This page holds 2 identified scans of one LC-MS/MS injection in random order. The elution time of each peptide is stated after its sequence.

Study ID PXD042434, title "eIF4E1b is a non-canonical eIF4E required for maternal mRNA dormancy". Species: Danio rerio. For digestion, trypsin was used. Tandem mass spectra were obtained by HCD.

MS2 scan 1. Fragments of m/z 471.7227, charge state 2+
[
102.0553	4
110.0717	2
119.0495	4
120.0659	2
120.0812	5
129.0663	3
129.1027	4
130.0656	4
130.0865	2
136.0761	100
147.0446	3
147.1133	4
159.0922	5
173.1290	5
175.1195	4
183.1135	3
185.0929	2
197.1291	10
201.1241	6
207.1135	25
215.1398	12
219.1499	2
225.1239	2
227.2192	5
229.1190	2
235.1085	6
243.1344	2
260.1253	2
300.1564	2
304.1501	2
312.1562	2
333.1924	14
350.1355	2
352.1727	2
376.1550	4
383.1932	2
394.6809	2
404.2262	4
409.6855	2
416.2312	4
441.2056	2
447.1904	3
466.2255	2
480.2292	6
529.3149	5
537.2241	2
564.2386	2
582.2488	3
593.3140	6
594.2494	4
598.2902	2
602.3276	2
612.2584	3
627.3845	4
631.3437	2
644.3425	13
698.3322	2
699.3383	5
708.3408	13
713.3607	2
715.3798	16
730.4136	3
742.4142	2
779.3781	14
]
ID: YADLM(+15.99)WK
Assignment confidence: secure
Marked peaks: 129.1027 -> y1-H2O+ | 130.0865 -> y1-NH3+ | 136.0761 -> Imm-Y | 147.1133 -> y1+ | 159.0922 -> Imm-W | 201.1241 -> internal-DL-CO | 207.1135 -> a2+ | 229.1190 -> internal-DL | 235.1085 -> b2+ | 300.1564 -> internal-ADL | 333.1924 -> y2+ | 350.1355 -> b3+ | 376.1550 -> internal-DLM(+15.99) | 416.2312 -> y3-CH4SO+ | 447.1904 -> internal-ADLM(+15.99) | 480.2292 -> y3+ | 529.3149 -> y4-CH4SO+ | 593.3140 -> y4+ | 644.3425 -> y5-CH4SO+ | 708.3408 -> y5+ | 715.3798 -> y6-CH4SO+ | 779.3781 -> y6+
RT (min): 59.1

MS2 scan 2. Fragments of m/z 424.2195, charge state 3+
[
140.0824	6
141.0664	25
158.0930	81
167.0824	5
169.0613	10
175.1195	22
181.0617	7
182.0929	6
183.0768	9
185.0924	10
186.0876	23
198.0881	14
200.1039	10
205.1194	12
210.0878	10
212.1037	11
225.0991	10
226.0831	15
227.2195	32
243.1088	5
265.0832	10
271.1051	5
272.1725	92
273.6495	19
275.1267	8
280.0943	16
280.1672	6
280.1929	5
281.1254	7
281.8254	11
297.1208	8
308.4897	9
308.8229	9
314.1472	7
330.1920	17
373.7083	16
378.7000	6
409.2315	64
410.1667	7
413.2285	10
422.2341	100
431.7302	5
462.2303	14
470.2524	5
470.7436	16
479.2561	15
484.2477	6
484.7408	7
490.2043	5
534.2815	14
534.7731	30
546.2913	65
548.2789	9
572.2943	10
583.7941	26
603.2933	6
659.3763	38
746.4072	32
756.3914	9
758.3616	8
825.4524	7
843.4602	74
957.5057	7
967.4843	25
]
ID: NAQNPSIHHPR
Assignment confidence: secure
Marked peaks: 158.0930 -> a2+ | 167.0824 -> internal-PS-H2O | 169.0613 -> b2-NH3+ | 175.1195 -> y1+ | 185.0924 -> internal-PS | 186.0876 -> b2+ | 200.1039 -> internal-AQ | 205.1194 -> y3++ | 212.1037 -> internal-NP | 243.1088 -> internal-QN | 272.1725 -> y2+ | 273.6495 -> y4++ | 275.1267 -> internal-HH | 297.1208 -> b3-NH3+ | 314.1472 -> b3+ | 330.1920 -> y5++ | 373.7083 -> y6++ | 409.2315 -> y3+ | 413.2285 -> y7-H2O++ | 422.2341 -> y7++ | 470.2524 -> y8-H2O++ | 470.7436 -> y8-NH3++ | 479.2561 -> y8++ | 534.2815 -> y9-H2O++ | 534.7731 -> y9-NH3++ | 546.2913 -> y4+ | 572.2943 -> internal-PSIHH | 659.3763 -> y5+ | 746.4072 -> y6+ | 825.4524 -> y7-H2O+ | 843.4602 -> y7+ | 957.5057 -> y8+
RT (min): 10.6